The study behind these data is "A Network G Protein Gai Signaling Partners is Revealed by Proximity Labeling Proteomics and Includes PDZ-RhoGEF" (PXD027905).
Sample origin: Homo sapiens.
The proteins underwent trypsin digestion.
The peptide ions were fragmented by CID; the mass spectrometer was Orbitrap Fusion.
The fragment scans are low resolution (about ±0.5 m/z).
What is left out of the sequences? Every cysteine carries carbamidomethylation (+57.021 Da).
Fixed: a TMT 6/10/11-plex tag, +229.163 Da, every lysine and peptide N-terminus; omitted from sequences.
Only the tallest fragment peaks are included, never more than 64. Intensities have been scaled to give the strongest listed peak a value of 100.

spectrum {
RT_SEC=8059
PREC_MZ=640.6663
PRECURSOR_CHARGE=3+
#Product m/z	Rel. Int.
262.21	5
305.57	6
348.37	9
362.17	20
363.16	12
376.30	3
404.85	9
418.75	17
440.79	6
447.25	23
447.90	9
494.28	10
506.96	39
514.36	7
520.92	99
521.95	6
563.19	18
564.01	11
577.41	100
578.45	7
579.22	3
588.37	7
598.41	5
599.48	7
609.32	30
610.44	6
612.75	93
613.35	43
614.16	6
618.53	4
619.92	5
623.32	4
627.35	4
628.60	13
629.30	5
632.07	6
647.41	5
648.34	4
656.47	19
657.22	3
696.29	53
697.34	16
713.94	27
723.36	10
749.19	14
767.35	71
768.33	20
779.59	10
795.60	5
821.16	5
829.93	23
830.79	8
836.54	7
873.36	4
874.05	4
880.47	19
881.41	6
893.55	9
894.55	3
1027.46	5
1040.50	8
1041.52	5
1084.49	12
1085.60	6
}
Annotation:
y2	262.21
y3	363.16
y4	494.28
y5	609.32
y6	696.29
y7	767.35
y8	880.47
y8^2	440.79
y9	1027.46
y9^2	514.36
y10	1084.49
y11^2	599.48
b4	723.36
b4^2	362.17
b5	836.54
b5^2	418.75
b6	893.55
b6^2	447.25
b7	1040.50
b7^2	520.92
b8^2	577.41
b9^2	612.75
b10^2	656.47
b11^2	713.94
b12^2	779.59
b13^2	829.93
b14^2	873.36
y6 isotope	697.34
y7 isotope	768.33
y8 isotope	881.41
b6 isotope	894.55
b7 isotope	1041.52
y10 isotope	1085.60
Best hit: HENILGFIASDMTSR (prob. 99%)
Molecular formula: C80[13C]4H135N22[15N]O26S | Calculated monoisotopic mass: 1918.9774 Da | Matched intensity: 73% | Organism: Homo sapiens | Residues the ladder does not order: H1-I4